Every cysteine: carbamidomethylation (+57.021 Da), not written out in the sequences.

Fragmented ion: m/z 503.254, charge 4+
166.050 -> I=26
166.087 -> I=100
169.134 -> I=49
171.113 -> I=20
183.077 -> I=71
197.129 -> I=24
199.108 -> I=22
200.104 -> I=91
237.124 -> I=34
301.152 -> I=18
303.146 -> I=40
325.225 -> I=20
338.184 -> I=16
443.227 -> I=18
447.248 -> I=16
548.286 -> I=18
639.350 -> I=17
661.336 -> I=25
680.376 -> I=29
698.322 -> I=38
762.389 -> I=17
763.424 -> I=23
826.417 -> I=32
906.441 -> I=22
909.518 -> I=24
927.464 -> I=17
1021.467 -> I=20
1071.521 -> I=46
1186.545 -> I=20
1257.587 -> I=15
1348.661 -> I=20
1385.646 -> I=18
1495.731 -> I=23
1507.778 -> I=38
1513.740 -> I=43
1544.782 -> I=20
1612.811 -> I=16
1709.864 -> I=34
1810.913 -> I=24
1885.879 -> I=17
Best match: AQTPVKQADGSTKDKMSAF
Chance of being right: 99%
Modifications: none | Theoretical neutral mass: 2008.9888 Da | Explained intensity: 69% | Bonds covered: 13 of 18 | Protein: Very long-chain specific acyl-CoA dehydrogenase, mitochondrial (acdh-12, Q19057) | Residues: 232-250 | Species: Caenorhabditis elegans | Measured neutral mass: 2008.987 Da | Order taken from the database: A1-Q2, G10-S11, D14-S17
Explained peaks:
166.087: y1
169.134: internal PV-CO
171.113: internal TP-CO
183.077: b2-NH3
197.129: internal PV
199.108: internal TP
200.104: b2
237.124: y2
301.152: b3
325.225: internal PVK
443.227: internal KQAD
639.350: internal PVKQAD
698.322: y6
826.417: y7
927.464: y8
1071.521: y10
1186.545: y11
1257.587: y12
1385.646: y13
1495.731: y14-H2O
1513.740: y14
1612.811: y15
1709.864: y16
1810.913: y17

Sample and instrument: Taxon: Caenorhabditis elegans. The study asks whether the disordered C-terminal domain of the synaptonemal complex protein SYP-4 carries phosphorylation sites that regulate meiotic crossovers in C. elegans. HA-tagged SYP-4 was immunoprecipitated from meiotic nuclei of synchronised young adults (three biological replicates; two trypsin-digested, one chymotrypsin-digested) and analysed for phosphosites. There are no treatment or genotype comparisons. enzyme=chymotrypsin.